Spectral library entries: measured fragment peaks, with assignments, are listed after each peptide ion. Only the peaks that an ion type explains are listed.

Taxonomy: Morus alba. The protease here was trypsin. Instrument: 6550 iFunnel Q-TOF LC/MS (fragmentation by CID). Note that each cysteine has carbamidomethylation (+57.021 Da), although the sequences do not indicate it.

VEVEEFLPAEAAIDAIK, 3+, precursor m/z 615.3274
499.780 = 9999 (y10++)
86.095 = 8456 (Imm-L/I)
70.066 = 4741 (Imm-P)
733.332 = 3850 (b6+)
72.080 = 3654 (Imm-V)
120.079 = 3525 (Imm-F)
846.425 = 3186 (b7+)
229.121 = 3012 (b2+)
830.457 = 2976 (y8+)
169.096 = 2971 (internal PA)
491.273 = 2561 (y10-NH3++)
102.056 = 2411 (Imm-E)
298.139 = 2301 (internal PAE)
630.381 = 2146 (y6+)
998.544 = 1889 (y10+)
457.224 = 1667 (b4+)
701.417 = 1367 (y7+)
201.122 = 1344 (a2+)
129.102 = 1159 (y1-H2O+)
141.100 = 1143 (internal PA-CO)
901.500 = 1136 (y9+)
586.263 = 895 (b5+)
Confidence: 99%

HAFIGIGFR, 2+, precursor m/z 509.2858
86.096 = 9999 (Imm-L/I)
809.481 = 8247 (y7+)
209.103 = 6431 (b2+)
110.070 = 6099 (Imm-H)
662.400 = 4120 (y6+)
175.117 = 3676 (y1+)
500.272 = 3460 (parent-H2O++)
338.155 = 2916 (b3-H2O+)
880.495 = 2674 (y8+)
696.381 = 2190 (b7+)
Confidence: 99%

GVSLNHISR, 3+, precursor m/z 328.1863
413.732 = 9999 (y7++)
129.101 = 6108 (a2+)
157.097 = 1761 (b2+)
72.079 = 1180 (Imm-V)
322.182 = 1018 (parent-H2O+++)
313.669 = 1006 (y5++)
110.070 = 742 (Imm-H)
262.146 = 698 (y2+)
305.157 = 607 (y5-NH3++)
452.219 = 533 (internal SLNH)
512.293 = 521 (y4+)
322.508 = 412 (parent-NH3+++)
626.331 = 407 (y5+)
405.223 = 385 (y7-NH3++)
86.093 = 231 (Imm-L/I)
Confidence: 85%